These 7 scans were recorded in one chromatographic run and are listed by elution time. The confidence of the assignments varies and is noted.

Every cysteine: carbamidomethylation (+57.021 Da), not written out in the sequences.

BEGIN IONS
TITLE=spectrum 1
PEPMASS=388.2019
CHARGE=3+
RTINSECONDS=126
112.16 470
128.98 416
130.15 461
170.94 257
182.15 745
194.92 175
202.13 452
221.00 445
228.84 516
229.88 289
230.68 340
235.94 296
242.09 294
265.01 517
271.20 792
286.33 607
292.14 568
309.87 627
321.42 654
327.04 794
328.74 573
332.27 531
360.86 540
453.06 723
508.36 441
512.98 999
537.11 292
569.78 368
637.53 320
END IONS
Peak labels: no assignments
Assignment: unknown
Observed mass: 1161.584 Da

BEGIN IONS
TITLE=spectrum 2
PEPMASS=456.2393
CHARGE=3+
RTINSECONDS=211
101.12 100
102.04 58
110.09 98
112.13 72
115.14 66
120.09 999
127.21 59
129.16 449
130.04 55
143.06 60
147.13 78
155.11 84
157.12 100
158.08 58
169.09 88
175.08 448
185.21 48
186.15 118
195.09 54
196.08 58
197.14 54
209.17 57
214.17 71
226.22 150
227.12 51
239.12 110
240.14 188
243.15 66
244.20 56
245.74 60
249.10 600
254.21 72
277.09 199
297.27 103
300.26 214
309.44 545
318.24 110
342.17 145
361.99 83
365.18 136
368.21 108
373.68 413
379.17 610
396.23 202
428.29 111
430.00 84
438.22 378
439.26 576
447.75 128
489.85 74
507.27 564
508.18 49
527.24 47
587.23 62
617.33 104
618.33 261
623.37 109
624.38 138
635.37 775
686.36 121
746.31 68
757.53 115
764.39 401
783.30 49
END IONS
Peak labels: no assignments
Assignment: unidentified
Observed mass: 1365.696 Da

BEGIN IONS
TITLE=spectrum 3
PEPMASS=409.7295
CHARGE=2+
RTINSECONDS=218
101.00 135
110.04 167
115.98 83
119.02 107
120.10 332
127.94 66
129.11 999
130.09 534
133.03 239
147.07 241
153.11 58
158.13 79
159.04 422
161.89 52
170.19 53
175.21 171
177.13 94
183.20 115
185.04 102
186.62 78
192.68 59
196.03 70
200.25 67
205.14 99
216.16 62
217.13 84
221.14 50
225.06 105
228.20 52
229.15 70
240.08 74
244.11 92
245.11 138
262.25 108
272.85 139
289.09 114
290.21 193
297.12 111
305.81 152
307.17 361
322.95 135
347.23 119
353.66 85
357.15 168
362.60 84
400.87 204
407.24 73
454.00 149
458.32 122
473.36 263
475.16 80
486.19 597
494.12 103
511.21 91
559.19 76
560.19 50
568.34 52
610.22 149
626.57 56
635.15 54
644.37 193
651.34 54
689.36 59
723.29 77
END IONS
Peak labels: no assignments
Assignment: unidentified
Observed mass: 817.444 Da

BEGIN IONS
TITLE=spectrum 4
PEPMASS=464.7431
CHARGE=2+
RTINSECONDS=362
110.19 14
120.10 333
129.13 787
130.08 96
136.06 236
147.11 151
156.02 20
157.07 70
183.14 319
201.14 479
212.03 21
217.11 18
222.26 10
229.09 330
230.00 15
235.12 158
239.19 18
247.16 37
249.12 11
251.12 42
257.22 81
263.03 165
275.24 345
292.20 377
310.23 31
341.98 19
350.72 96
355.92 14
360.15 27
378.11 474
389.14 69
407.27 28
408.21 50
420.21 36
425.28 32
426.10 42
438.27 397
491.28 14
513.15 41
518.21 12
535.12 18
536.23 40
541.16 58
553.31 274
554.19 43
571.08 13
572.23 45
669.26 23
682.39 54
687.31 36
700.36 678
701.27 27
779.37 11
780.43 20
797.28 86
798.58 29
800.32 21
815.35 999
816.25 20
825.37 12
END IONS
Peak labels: y(1) (147.11), y(2) (275.24), y(3) (438.27), y(4) (553.31), y(5) (700.36), y(5)(2+) (350.72), y(6) (815.35), y(6)(2+) (408.21), b(2) (229.09), y(1)-18 (129.13), y(2)-18 (257.22), y(3)-18 (420.21), y(4)-17 (536.23), y(5)-18 (682.39), y(6)-18 (797.28), a(2) (201.14), imm. F (120.10), imm. Y (136.06), y(4) isotope (554.19), y(5) isotope (701.27), y(6) isotope (816.25)
Assignment: LDFDYKK, probability 98%
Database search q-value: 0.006
Observed mass: 927.472 Da

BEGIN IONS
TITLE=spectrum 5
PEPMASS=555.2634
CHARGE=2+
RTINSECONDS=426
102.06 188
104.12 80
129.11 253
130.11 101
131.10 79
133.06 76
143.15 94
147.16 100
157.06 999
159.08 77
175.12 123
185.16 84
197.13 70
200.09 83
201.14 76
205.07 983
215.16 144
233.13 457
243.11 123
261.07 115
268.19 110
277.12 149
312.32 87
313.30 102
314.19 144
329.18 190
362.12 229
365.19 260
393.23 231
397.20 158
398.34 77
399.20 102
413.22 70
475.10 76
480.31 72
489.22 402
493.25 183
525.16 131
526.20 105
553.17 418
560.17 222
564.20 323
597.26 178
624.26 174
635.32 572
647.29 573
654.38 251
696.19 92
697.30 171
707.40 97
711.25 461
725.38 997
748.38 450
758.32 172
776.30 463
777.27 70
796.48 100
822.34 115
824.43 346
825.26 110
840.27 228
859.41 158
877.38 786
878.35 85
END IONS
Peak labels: no assignments
Assignment: no confident match
Observed mass: 1108.512 Da

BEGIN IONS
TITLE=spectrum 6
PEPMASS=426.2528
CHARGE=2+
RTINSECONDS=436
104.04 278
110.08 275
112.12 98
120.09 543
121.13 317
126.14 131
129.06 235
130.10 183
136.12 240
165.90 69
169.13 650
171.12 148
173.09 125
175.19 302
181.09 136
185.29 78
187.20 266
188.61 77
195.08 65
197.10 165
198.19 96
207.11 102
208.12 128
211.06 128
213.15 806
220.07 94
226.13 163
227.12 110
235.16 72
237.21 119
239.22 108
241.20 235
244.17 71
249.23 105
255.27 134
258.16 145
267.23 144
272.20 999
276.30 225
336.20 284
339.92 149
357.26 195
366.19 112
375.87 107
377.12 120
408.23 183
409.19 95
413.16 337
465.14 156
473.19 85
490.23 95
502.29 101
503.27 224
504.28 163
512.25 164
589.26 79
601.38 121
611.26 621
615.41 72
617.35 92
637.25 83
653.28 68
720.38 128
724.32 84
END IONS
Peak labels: no assignments
Assignment: unassigned
Observed mass: 850.491 Da

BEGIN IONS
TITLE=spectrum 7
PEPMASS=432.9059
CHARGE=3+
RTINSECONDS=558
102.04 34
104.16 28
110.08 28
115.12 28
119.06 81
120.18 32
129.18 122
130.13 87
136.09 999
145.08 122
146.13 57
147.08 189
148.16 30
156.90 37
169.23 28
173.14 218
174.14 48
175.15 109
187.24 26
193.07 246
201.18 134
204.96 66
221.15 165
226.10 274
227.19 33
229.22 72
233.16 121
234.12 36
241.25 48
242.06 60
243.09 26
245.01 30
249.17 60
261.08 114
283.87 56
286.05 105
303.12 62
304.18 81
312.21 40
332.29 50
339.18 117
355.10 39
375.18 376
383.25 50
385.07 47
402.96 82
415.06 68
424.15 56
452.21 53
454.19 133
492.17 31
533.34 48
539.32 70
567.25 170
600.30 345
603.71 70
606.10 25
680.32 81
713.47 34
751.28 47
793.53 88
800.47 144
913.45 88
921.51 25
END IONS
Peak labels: y(1) (147.08), y(3) (375.18), y(5) (600.30), y(6) (713.47), y(7) (800.47), y(8) (913.45), b(2) (221.15), y(2)-17 (261.08), a(2) (193.07), imm. M (104.16), imm. Y (136.09)
Assignment: YGYLSLPKPMK, probability 99%
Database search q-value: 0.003
Observed mass: 1295.696 Da

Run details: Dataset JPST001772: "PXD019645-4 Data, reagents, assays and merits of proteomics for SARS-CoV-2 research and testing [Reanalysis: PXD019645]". Proteins were proteolysed with trypsin. Tandem mass spectra were obtained on Orbitrap Fusion Lumos. The fragment scans are low resolution (about ±0.5 m/z).